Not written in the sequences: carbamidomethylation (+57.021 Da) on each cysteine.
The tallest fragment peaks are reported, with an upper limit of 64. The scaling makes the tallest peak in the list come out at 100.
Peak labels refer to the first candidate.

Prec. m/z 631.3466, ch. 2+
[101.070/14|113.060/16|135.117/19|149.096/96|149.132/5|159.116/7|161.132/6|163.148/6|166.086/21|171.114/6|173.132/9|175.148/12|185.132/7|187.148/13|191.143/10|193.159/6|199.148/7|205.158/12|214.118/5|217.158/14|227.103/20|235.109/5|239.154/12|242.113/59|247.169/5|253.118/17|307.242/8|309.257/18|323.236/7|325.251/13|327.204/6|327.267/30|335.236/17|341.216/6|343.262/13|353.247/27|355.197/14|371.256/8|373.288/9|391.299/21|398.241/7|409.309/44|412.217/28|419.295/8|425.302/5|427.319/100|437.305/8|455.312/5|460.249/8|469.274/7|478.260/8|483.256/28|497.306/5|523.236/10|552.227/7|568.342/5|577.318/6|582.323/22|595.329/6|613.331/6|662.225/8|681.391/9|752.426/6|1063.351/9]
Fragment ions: 166.086 -> y1 | 253.118 -> y2 | 242.113 -> b2 | 355.197 -> b3 | 412.217 -> b4 | 483.256 -> b5 | 582.323 -> b6 | 681.391 -> b7 | 752.426 -> b8 | 235.109 -> y2-H2O | 214.118 -> a2 | 327.204 -> a3 | 341.216 -> int LGAV | 101.070 -> Q immonium
Best match: [Acetyl]-AQLGAVVAVASSF - 0.99
PTMs: acetylation on the N-terminus
Elemental formula: C57H92N14O18
Calculated mass: 1260.6714 Da
Precursor error: +5.7 ppm
Bond coverage: 9 of 12
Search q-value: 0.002
Protein: Erlin-2 (Erlin2, Q8BFZ9)
Location: 2-14
Neutral mass: 1260.679 Da
Order taken from the database: A1-Q2, V9-S11

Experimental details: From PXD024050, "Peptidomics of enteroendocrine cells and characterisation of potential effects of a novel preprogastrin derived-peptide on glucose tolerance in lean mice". The origin of the sample is Mus musculus. The samples were not digested with a protease. Acquisition instrument: Q Exactive.